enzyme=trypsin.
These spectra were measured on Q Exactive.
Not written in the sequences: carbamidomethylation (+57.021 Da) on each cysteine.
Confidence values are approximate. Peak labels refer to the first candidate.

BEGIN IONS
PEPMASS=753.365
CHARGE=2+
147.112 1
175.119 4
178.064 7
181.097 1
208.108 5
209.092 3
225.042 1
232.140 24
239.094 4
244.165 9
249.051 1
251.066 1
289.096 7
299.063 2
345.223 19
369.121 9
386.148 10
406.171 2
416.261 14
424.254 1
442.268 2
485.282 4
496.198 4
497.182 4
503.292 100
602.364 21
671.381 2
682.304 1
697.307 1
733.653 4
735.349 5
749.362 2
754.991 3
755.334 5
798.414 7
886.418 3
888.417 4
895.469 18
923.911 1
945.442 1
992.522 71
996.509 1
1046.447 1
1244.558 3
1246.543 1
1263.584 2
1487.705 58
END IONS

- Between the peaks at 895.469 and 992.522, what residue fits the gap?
  The step is 97.053; proline (P) has residue mass 97.053 and matches it.

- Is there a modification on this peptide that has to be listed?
  Nope.

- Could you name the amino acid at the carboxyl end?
  The residue is lysine (K).

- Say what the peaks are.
  992.522	y9
895.469	y8
386.148	b3
244.165	y2
369.121	b3-NH3
798.414	y7
208.108	b2-H2O
497.182	b4-NH3
496.198	b4-H2O
1244.558	b11-H2O
209.092	b2-NH3
886.418	b8-H2O
442.268	y4
1263.584	y11-NH3
424.254	y4-H2O
1046.447	b9-H2O
147.112	y1

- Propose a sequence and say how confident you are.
  QPCQPPPVCPTPK
Chance of being right: 99%

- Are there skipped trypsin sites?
  None were missed.

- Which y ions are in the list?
  y1, y2, y4, y7, y8 and y9.